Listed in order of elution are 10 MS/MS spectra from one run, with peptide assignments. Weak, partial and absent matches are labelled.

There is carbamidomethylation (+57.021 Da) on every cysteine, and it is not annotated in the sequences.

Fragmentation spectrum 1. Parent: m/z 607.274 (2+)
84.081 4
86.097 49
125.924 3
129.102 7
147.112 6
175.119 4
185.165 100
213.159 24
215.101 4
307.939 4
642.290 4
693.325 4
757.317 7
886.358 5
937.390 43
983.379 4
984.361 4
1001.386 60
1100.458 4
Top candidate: LVDEDM[+15.9949]NSFK
Certainty: 99%
Bonds covered: 6 of 9
From protein: Inter-alpha-trypsin inhibitor heavy chain H3 (ITIH3, Q06033)
Location: 507-516
Order not shown by the fragments: M6-F9
Annotation: immonium K-NH3 84.081; immonium L/I 86.097; y1-H2O 129.102; y1 147.112; a2 185.165; b2 213.159; internal VD 215.101; y5 642.290; y6 757.317; y7 886.358; y8-CH4SO 937.390; y8-H2O 983.379; y8-NH3 984.361; y8 1001.386; y9 1100.458

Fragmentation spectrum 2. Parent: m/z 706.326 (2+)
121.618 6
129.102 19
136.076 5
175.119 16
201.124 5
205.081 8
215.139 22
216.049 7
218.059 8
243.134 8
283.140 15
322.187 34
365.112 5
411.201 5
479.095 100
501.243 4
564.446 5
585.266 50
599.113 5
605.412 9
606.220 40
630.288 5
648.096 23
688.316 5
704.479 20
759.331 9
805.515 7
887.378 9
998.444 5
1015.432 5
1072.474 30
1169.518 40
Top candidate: LEPGQQEEYYR
Certainty: 99%
Bonds covered: 8 of 10
From protein: Phosphatidylcholine-sterol acyltransferase (LCAT, P04180)
Location: 172-182
Order not shown by the fragments: L1-E2
Annotation: immonium Y 136.076; y1 175.119; a2 215.139; b2 243.134; internal PGQ 283.140; internal PGQQ 411.201; y3 501.243; y9^2 585.266; y4 630.288; y5 759.331; y6 887.378; y7 1015.432; y8 1072.474; y9 1169.518

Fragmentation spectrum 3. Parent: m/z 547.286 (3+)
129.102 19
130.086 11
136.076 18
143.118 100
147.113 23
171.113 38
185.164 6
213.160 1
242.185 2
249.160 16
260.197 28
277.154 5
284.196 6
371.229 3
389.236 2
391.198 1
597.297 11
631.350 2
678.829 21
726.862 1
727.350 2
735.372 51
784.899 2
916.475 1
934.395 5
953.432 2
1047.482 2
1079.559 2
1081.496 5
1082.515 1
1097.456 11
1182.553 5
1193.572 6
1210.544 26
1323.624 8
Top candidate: unassigned

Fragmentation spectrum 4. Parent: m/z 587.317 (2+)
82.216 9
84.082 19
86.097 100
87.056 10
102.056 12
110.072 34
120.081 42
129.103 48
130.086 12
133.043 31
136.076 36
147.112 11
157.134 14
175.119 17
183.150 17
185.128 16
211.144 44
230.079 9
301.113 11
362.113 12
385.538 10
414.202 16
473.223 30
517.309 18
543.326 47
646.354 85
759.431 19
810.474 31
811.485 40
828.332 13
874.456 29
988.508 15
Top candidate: unassigned

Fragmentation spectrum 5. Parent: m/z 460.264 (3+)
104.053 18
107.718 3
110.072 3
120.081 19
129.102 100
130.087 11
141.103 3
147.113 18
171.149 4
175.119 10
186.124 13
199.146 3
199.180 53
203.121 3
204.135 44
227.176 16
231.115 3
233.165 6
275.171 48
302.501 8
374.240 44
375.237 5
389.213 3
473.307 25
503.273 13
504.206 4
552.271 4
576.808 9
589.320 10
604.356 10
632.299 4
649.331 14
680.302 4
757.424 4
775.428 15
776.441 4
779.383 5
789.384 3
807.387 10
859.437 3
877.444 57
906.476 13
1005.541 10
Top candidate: LLFKGSEMVVAGK
Certainty: 99%
Bonds covered: 9 of 12
From protein: Inter-alpha-trypsin inhibitor heavy chain H4 (ITIH4, Q14624)
Location: 484-496
Order not shown by the fragments: G5-E7
Annotation: immonium M 104.053; immonium F 120.081; y1-H2O 129.102; y1-NH3 130.087; y1 147.113; internal VV-CO 171.149; y2-H2O 186.124; internal VV 199.146; a2 199.180; internal MV-CO 203.121; y2 204.135; b2 227.176; internal MV 231.115; y3 275.171; b3 374.240; y5 473.307; b9^2 503.273; y11^2 576.808; y6 604.356; b7-H2O 757.424; b7 775.428; y9-H2O 859.437; y9 877.444; b8 906.476; b9 1005.541

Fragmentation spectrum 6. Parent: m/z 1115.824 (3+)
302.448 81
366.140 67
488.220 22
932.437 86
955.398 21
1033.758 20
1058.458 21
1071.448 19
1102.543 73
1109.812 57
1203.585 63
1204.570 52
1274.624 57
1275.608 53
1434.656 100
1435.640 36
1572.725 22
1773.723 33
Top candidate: unknown

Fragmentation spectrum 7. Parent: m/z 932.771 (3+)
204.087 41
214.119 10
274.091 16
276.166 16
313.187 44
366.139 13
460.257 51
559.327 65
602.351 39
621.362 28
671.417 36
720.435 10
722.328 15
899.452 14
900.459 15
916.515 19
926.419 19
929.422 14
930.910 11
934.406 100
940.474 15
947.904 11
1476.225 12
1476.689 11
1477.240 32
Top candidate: none found

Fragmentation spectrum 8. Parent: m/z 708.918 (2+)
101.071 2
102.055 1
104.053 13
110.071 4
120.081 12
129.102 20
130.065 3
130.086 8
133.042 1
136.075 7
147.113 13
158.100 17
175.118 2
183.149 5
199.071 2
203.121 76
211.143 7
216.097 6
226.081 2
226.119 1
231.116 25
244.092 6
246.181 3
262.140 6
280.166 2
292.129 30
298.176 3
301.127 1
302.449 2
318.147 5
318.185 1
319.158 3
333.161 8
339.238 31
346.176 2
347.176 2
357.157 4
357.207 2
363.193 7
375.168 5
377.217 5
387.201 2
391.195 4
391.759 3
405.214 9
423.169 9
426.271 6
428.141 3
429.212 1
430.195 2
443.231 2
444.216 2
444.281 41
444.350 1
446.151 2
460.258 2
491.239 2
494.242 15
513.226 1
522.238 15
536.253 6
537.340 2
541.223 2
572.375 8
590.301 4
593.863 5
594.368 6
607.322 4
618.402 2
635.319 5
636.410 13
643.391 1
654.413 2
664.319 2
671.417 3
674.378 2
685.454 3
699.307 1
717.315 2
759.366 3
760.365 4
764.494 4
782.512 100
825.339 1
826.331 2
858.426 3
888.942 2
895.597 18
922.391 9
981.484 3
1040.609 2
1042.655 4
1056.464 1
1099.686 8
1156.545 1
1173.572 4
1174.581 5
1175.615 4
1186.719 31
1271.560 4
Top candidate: MVSGFIPLKPTVK
Certainty: 99%
Bonds covered: 11 of 12
Order not shown by the fragments: P10-T11
Annotation: immonium M 104.053; immonium F 120.081; y1-H2O 129.102; y1-NH3 130.086; y1 147.113; internal IP-CO 183.149; a2 203.121; internal IP 211.143; b2 231.116; y2 246.181; internal PTV-H2O 280.166; internal SGF 292.129; internal PTV 298.176; b3 318.147; internal PLK 339.238; a4 347.176; b4-H2O 357.157; b4 375.168; internal VSGF 391.195; y7^2 391.759; internal SGFI 405.214; y4-H2O 426.271; y4 444.281; a5 494.242; b5 522.238; internal PLKPT 537.340; y5 572.375; y11^2 593.863; y11^2 M+1 594.368; a6 607.322; b6 635.319; internal PLKPTV 636.410; y12^2 643.391; y6 685.454; y7-H2O 764.494; y7 782.512; y8 895.597; y9 1042.655; y10 1099.686; y11 1186.719

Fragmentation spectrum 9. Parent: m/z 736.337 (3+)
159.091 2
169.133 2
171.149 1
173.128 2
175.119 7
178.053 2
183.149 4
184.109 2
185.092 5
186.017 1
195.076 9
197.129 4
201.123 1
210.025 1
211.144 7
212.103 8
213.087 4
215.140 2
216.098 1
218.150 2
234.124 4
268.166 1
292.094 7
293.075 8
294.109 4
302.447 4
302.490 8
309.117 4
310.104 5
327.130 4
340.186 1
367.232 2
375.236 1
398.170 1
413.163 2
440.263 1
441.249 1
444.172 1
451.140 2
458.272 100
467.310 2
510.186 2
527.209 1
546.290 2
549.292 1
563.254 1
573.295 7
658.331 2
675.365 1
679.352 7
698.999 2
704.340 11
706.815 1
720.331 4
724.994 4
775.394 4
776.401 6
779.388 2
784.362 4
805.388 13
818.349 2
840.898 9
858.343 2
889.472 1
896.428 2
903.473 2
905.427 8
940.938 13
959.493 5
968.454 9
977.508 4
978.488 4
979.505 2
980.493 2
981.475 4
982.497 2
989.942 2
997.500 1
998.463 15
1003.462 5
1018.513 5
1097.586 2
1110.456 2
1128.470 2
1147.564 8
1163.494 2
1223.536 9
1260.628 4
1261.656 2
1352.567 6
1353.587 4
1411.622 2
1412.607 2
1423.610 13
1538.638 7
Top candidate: NPDAEIRPWCYTMDPSVR
Certainty: 99%
Bonds covered: 13 of 17
From protein: Apolipoprotein(a) (LPA, P08519)
Order not shown by the fragments: N1-P2, P8-W9, P15-V17
Annotation: immonium W 159.091; y1 175.119; a2 184.109; internal PS 185.092; b2-NH3 195.076; b2 212.103; internal PD 213.087; b3-H2O 309.117; b3-NH3 310.104; b3 327.130; b4 398.170; y4-H2O 440.263; y4-NH3 441.249; internal PWC 444.172; y4 458.272; b5-NH3 510.186; b5 527.209; y5 573.295; y6 704.340; y12^2 784.362; y7 805.388; y13^2 840.898; y14-H2O^2 896.428; y14^2 905.427; y15^2 940.938; y8 968.454; y16-NH3^2 989.942; y16^2 998.463; y9-H2O 1110.456; y9 1128.470; y11 1411.622

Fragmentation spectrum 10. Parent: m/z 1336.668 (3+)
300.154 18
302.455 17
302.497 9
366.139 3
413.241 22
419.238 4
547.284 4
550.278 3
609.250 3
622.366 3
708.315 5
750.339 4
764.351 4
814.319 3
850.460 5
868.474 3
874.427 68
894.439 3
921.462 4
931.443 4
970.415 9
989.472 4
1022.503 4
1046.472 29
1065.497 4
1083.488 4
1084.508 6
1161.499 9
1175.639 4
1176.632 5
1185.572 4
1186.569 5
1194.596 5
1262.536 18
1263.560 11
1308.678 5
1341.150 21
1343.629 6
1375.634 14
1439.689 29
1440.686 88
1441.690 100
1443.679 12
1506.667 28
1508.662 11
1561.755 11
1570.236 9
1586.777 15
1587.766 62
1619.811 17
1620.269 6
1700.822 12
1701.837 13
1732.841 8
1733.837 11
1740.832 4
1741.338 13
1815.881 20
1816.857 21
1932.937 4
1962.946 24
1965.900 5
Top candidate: unassigned

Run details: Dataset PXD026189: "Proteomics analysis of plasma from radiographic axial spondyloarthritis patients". The analysed material came from Homo sapiens. Conditions of this sample: material: depleted plasma; treatment: adalimumab; clinical group: axial spondyloarthritis, responder. The digestion used trypsin. MS instrument: Q Exactive HF.